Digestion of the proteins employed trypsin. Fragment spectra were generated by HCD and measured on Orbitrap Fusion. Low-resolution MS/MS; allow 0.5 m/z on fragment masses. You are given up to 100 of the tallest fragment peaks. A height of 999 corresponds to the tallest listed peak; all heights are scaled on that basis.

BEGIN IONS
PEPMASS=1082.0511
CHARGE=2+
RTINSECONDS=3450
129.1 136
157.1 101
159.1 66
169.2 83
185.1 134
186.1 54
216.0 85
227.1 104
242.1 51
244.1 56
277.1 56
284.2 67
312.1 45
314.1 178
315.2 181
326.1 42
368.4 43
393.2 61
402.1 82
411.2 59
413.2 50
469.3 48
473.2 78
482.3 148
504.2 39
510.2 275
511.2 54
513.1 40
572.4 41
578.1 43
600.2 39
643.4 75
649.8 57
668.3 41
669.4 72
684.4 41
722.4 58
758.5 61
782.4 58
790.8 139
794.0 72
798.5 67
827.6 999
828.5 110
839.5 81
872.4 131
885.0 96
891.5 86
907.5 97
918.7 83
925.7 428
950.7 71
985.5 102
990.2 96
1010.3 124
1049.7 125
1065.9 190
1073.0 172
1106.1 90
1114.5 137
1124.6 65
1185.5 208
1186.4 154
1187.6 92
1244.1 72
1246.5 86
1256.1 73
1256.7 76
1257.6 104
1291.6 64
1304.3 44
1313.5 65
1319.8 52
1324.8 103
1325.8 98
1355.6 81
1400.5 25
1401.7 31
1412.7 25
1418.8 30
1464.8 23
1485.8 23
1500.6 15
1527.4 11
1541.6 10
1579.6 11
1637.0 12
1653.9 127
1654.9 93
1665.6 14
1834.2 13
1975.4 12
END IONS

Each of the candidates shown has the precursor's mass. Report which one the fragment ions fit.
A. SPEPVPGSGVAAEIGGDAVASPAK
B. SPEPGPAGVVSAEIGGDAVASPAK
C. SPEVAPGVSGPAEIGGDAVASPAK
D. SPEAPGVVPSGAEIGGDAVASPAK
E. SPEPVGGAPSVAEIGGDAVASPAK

Final answer: A, SPEPVPGSGVAAEIGGDAVASPAK. For the b and y ions, the match counts are 24 for A, 19 for B, 17 for C, 17 for D and 21 for E.

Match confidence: near certain
Marked peaks: 315.2 [y3 +PAK] | 402.1 [y4 +S] | 473.2 [y5 +A] | 572.4 [y6 +V] | 643.4 [y7 +A] | 758.5 [y8 +D] | 872.4 [y10 +GG] | 985.5 [y11 +I] | 1114.5 [y12 +E] | 1185.5 [y13 +A] | 1256.7 [y14 +A] | 1355.6 [y15 +V] | 1412.7 [y16 +G] | 1653.9 [y19 +PGS] | 827.6 [y19²⁺] | 925.7 [y21²⁺ +PV] | 990.2 [y22²⁺ +E] | 185.1 [b2 +SP] | 314.1 [b3 +E] | 411.2 [b4 +P] | 510.2 [b5 +V] | 907.5 [b10] | 1291.6 [b14] | 129.1 [y1-H2O] | 798.5 [y9-NH3] | 669.4 [y15-H2O²⁺] | 393.2 [b4-H2O] | 157.1 [a2] | 482.3 [a5] | 1073.0 [precursor-H2O²⁺] | 511.2 [b5 iso1] | 1186.4 [y13 iso1] | 1654.9 [y19 iso1]